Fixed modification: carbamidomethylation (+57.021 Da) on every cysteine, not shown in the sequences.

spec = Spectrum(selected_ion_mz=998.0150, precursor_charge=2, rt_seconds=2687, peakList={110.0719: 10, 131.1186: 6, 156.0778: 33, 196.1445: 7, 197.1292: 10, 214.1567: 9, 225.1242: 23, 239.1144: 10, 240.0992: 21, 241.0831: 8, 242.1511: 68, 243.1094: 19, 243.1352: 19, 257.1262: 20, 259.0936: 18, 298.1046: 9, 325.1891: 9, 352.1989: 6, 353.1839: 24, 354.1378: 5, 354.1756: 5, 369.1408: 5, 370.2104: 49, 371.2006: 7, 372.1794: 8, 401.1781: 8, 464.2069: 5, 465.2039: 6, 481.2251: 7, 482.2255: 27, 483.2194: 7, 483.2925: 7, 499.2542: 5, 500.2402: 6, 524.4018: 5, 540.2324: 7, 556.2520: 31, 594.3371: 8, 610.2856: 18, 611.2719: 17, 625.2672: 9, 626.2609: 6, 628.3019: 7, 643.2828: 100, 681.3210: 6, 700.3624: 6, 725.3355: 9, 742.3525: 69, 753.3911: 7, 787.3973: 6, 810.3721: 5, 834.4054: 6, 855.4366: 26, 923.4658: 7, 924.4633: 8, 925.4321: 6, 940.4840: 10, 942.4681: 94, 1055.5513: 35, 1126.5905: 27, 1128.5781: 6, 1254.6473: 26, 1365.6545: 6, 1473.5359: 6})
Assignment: IQQLEEGAAISIVSGQQSH (0.99)
Modifications: none; Precursor mass error: +4.3 ppm; Explained intensity: 73%; Cleavages seen: 13 of 18; Order taken from the database: I1-Q2, G7-A8, G15-Q17
Peak identities: 110.0719 = imm H; 156.0778 = y1; 214.1567 = a2; 225.1242 = b2-NH3; 241.0831 = internal EE-H2O; 242.1511 = b2; 243.1094 = y2; 243.1352 = internal LE; 257.1262 = internal QQ; 259.0936 = internal EE; 352.1989 = b3-H2O; 353.1839 = b3-NH3; 370.2104 = b3; 372.1794 = internal LEE; 401.1781 = internal SGQQ; 483.2925 = b4; 499.2542 = internal QQLE; 500.2402 = internal QLEE; 556.2520 = y5; 625.2672 = y6-H2O; 626.2609 = y6-NH3; 643.2828 = y6; 742.3525 = y7; 855.4366 = y8; 924.4633 = y9-H2O; 940.4840 = b9; 942.4681 = y9; 1055.5513 = y10; 1126.5905 = y11; 1254.6473 = y13

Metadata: The material is from Homo sapiens. Frag. method: HCD.